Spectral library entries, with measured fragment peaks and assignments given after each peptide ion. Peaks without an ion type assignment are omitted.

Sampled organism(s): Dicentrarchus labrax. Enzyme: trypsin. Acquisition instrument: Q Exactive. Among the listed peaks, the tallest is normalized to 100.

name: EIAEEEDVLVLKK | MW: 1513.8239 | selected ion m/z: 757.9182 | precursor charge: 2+
|| m/z || интенсивность (%) || отнесение ||
|| 215.139 || 100 || a2 ||
|| 129.102 || 37 || y1-H2O ||
|| 201.087 || 31 || int. AE ||
|| 243.134 || 30 || b2 ||
|| 1272.709 || 30 || y11 ||
|| 1072.624 || 27 || y9 ||
|| 388.291 || 26 || y3 ||
|| 275.208 || 19 || y2 ||
|| 487.360 || 18 || y4 ||
|| 943.581 || 18 || y8 ||
|| 296.160 || 16 || b3-H2O ||
|| 147.113 || 15 || y1 ||
|| 814.537 || 14 || y7 ||
|| 330.130 || 13 || int. AEE ||
|| 225.123 || 13 || b2-H2O ||
|| 173.092 || 12 || int. AE-CO ||
|| 600.442 || 11 || y5 ||
|| 1202.666 || 10 || y10+i ||
|| 242.186 || 10 || int. LK ||
|| 1201.662 || 10 || y10 ||
|| 314.171 || 10 || b3 ||
|| 699.511 || 10 || y6 ||
|| 636.854 || 8 || y11^2 ||
|| 130.086 || 7 || y1-NH3 ||
|| 259.093 || 7 || int. EE ||
|| 749.415 || 6 || precursor-H2O^2+i ||
|| 748.912 || 6 || precursor-H2O^2 ||
|| 798.311 || 5 || b7-H2O ||
|| 425.203 || 5 || b4-H2O ||
|| 312.119 || 5 || int. AEE-H2O ||
|| 1054.610 || 5 || y9-H2O ||
|| 328.187 || 4 || int. DVL ||
|| 374.118 || 4 || int. EED ||
|| 213.160 || 4 || int. VL ||
|| 241.082 || 4 || int. EE-H2O ||
|| 443.211 || 3 || b4 ||
|| 185.165 || 3 || int. VL-CO ||
Confidence in the match: 99%

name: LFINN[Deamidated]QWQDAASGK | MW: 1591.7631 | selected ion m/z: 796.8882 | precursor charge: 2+
|| m/z || интенсивность (%) || отнесение ||
|| 233.165 || 100 || a2 ||
|| 261.160 || 85 || b2 ||
|| 120.081 || 57 || Imm-F ||
|| 862.404 || 44 || y8 ||
|| 1105.492 || 30 || y10 ||
|| 291.166 || 28 || y3 ||
|| 1219.535 || 27 || y11 ||
|| 548.266 || 26 || y6 ||
|| 433.240 || 20 || y5 ||
|| 362.203 || 16 || y4 ||
|| 676.326 || 13 || y7 ||
|| 1332.618 || 13 || y12 ||
|| 990.464 || 13 || y9 ||
|| 204.134 || 12 || y2 ||
|| 228.134 || 10 || int. IN ||
|| 358.135 || 8 || int. NN[Deamidated]Q ||
|| 129.102 || 8 || y1-H2O ||
|| 147.113 || 8 || y1 ||
|| 972.447 || 7 || y9-H2O ||
|| 244.092 || 7 || int. N[Deamidated]Q ||
|| 659.299 || 7 || y7-NH3 ||
|| 1202.513 || 7 || y11-NH3 ||
|| 159.091 || 6 || Imm-W ||
|| 315.144 || 6 || int. QW ||
|| 658.313 || 5 || y7-H2O ||
|| 375.201 || 5 || int. FIN ||
|| 430.172 || 5 || int. N[Deamidated]QW ||
|| 374.244 || 5 || b3 ||
|| 216.098 || 4 || int. ASG ||
|| 130.086 || 4 || y1-NH3 ||
|| 198.087 || 4 || int. ASG-H2O ||
|| 844.389 || 4 || y8-H2O ||
|| 601.261 || 4 || y11-H2O^2 ||
|| 186.124 || 3 || y2-H2O ||
|| 200.139 || 3 || int. IN-CO ||
|| 187.107 || 3 || y2-NH3 ||
Confidence in the match: 98%